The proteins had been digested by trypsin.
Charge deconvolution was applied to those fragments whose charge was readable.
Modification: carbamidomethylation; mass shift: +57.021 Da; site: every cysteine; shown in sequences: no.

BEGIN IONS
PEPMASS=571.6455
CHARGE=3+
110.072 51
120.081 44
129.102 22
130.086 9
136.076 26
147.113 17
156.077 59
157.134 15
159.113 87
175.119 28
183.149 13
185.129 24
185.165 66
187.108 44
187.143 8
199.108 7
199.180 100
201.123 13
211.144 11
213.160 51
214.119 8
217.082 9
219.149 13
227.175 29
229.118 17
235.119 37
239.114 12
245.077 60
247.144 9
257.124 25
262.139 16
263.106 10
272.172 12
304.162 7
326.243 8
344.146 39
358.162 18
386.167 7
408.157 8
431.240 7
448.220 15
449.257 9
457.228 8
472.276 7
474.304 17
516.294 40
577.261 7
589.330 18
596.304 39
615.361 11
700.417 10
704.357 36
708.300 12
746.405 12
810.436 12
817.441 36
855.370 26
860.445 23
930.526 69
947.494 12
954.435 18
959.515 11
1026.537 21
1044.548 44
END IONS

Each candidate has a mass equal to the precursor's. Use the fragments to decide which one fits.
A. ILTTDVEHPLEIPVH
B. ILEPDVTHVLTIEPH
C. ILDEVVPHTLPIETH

Choice C, ILDEVVPHTLPIETH. Ion matches (b and y): 2 for A, 3 for B and 8 for C.

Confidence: almost certain
Annotation: 199.180 a2, 156.077 y1, 110.072 immonium H, 1044.548 y9, 596.304 y5, 344.146 internal DEV, 227.175 b2, 257.124 y2, 1026.537 y9-18, 358.162 internal LDE, 239.114 y2-18, 810.436 y7, 947.494 y8, 457.228 internal LDEV, 386.167 y3